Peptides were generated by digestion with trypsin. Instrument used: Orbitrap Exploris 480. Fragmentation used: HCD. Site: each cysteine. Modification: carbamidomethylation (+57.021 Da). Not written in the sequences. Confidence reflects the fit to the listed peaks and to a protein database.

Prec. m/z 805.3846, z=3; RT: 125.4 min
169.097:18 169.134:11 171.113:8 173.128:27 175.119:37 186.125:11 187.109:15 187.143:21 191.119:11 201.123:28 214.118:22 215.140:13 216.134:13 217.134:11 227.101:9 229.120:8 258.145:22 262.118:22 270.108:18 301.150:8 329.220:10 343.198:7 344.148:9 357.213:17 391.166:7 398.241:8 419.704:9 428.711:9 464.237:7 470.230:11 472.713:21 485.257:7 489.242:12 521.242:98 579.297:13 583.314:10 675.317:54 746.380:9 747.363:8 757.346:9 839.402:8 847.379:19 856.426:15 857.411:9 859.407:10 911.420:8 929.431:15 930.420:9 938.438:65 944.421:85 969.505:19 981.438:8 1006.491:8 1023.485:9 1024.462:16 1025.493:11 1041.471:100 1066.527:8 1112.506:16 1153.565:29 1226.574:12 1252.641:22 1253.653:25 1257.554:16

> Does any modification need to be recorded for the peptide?
Modifications to report: none.

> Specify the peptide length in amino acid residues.
23 amino acid residues.

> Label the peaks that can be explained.
- y1 +R, 175.12
- y5, 489.24
- y6 +W, 675.32
- y8 +GD, 847.38
- y9 +P, 944.42
- y9^2+, 472.71
- y10 +P, 1041.47
- y10^2+, 521.24
- y11 +A, 1112.51
- y12 +N, 1226.57
- b2 +LD, 229.12
- b3 +D, 344.15
- b8, 857.41
- y10-NH3, 1024.46
- b8-H2O, 839.40
- b9-NH3, 911.42
- a2, 201.12
- internal AP, 169.10
- internal GL, 171.11
- internal LT-CO, 187.14
- internal LT, 215.14
- internal FN, 262.12
- internal PGD, 270.11
- internal TQA, 301.15
- internal LTQ, 343.20

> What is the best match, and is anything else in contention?
LDDNGLTQALFNAPPGDWGAGER
How sure: near certain, 99%
Other contenders: none

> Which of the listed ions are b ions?
b2, b3 and b8.